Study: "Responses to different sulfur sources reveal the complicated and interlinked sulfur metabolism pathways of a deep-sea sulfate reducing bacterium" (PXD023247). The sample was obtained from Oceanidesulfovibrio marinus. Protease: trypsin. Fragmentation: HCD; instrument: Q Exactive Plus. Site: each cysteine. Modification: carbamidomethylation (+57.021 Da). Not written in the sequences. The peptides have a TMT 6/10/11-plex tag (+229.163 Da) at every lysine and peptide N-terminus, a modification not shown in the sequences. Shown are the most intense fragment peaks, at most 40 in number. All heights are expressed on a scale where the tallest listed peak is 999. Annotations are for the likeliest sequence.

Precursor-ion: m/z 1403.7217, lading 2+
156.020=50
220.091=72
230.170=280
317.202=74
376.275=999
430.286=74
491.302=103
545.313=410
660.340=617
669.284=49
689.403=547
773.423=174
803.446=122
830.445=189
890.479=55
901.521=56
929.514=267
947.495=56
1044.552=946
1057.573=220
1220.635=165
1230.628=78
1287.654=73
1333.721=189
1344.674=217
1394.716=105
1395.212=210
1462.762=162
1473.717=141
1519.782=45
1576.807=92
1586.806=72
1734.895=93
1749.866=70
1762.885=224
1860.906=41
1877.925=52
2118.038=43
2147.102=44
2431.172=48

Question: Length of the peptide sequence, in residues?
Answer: It contains 22 residues.

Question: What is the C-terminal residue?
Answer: It is lysine (K).

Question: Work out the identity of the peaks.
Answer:
ion	m/z
y1 +K	376.28
y2 +D	491.30
y4 +PT	689.40
y5 +N	803.45
y6 +S	890.48
y7 +G	947.50
y8 +P	1044.55
y9 +W	1230.63
y10 +G	1287.65
y11 +G	1344.67
y12 +E	1473.72
y13 +I	1586.81
y14 +Y	1749.87
y15 +Q	1877.93
y18 +LGV	2147.10
b1 +S	317.20
b2 +L	430.29
b3 +D	545.31
b4 +D	660.34
b5 +L	773.42
b6 +G	830.45
b7 +V	929.51
b8 +Q	1057.57
b9 +Y	1220.64
b10 +I	1333.72
b11 +E	1462.76
b12 +G	1519.78
b13 +G	1576.81
b14 +W	1762.89
b18	2118.04
b21 +PTD	2431.17
y15-NH3	1860.91
a7	901.52
a14	1734.90
parent-H2O^2+	1394.72
parent-NH3^2+	1395.21
whole tag	230.17

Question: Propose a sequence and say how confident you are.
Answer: SLDDLGVQYIEGGWPGSNPTDK (0.99)

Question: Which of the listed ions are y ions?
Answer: y1, y2, y4, y5, y6, y7, y8, y9, y10, y11, y12, y13, y14, y15 and y18.

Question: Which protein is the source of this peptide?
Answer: Citramalate synthase (E8L03_14865, A0ABX6NJC9), residues 33 to 54.

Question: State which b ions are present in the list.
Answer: b1, b2, b3, b4, b5, b6, b7, b8, b9, b10, b11, b12, b13, b14, b18 and b21.

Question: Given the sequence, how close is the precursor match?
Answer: That is an error of +2.2 ppm, since the calculated m/z is 1403.7186.